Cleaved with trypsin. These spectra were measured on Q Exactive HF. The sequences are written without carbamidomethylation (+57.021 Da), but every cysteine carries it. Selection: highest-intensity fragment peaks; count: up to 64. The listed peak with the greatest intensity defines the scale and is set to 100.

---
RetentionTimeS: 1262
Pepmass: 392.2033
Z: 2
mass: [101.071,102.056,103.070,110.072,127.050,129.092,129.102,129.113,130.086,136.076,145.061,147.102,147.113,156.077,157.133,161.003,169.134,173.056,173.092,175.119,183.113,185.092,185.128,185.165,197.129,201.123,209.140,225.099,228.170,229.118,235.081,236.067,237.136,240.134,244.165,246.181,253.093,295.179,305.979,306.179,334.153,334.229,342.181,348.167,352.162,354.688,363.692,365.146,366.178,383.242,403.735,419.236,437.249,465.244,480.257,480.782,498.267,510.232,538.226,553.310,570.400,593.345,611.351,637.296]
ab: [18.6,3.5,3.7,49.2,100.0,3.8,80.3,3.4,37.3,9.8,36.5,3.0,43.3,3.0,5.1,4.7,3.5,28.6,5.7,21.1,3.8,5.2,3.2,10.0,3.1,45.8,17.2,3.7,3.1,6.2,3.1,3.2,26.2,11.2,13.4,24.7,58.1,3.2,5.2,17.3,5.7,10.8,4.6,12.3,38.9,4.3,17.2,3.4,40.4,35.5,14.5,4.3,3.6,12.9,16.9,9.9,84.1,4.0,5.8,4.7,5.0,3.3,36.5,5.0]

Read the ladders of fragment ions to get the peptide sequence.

The precursor ion (m/z 392.2033, charge 2+) has a neutral mass of 782.392 Da.

Series: y; read from: C-terminus; start: water plus a proton (19.018):
y1 147.113: +128.095 = K
y2 246.181: +99.068 = V
y3 383.242: +137.061 = H
y4 498.267: +115.025 = D
y5 611.351: +113.084 = L/I
From the final y ion to the whole peptide (MH+): 172.05 = perhaps D + G (order unknown)

From the N-terminus, the b series, with one proton (1.007) as its origin:
b2 173.056: +172.049 = perhaps D + G (order unknown)
b? 538.226: +365.170 = an unassigned stretch
b? 637.296: +99.070 = V
(MH+ - H2O) less the final b ion: 128.09 = K

From these steps alone: {172.049}LDHVK. L stands for leucine or isoleucine, which have the same mass.

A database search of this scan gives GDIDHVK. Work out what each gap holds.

GD weighs 172.048, for the gap of 172.049.
Total: 782.392 Da calculated, 782.392 Da from the precursor.

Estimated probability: 99%
Labelled peaks:
498.267,y4
129.102,y1-H2O
110.072,imm. H
147.113,y1
366.178,internal IDH
352.162,internal DHV
130.086,y1-NH3
611.351,y5
145.061,a2
383.242,y3
173.056,b2
246.181,y2
306.179,y5^2
363.692,y6^2
480.257,y4-H2O
465.244,internal IDHV
538.226,b5
637.296,b6
354.688,y6-H2O^2
510.232,a5
593.345,y5-H2O
228.170,y2-H2O